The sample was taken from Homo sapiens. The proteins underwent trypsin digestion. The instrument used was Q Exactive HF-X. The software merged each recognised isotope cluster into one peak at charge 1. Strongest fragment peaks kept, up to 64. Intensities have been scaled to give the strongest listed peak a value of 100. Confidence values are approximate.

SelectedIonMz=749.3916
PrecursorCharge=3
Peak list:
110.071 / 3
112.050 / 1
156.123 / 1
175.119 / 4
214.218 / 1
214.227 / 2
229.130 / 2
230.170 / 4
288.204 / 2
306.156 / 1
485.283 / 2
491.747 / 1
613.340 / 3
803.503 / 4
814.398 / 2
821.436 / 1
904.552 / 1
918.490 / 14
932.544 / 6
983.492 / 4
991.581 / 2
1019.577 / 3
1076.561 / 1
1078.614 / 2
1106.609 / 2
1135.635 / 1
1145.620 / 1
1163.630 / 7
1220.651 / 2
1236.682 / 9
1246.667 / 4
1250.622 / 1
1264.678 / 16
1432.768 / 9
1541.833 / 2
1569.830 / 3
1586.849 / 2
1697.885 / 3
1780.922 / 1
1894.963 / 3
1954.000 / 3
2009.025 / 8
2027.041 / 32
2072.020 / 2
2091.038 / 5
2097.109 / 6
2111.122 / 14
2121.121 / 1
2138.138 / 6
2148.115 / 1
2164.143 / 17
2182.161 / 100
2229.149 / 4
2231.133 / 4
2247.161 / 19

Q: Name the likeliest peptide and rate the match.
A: {"(+229.16)-SK(+229.16)EESSGTPAHQM(+15.99)NLR": "very high, 99%"}

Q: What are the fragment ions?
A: {"y1": 175.12, "y2": 288.20, "y6": 814.40, "y8^2": 491.75, "b3": 803.50, "b4": 932.54, "b5": 1019.58, "b6": 1106.61, "b7": 1163.63, "b8": 1264.68, "b10": 1432.77, "b11": 1569.83, "b12": 1697.89, "y4-CH4SO": 485.28, "y5-CH4SO": 613.34, "y7-CH4SO": 821.44, "y8-CH4SO": 918.49, "y10-CH4SO": 1076.56, "y12-CH4SO": 1250.62, "b7-H2O": 1145.62, "b8-H2O": 1246.67, "b13-CH4SO": 1780.92, "b14-CH4SO": 1894.96, "a4": 904.55, "a5": 991.58, "a6": 1078.61, "a7": 1135.64, "a8": 1236.68, "a11": 1541.83, "PAH internal": 306.16, "Imm-H": 110.07, "whole tag": 230.17}

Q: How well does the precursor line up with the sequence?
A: m/z calculated: 749.3915. Resulting error: +0.1 ppm.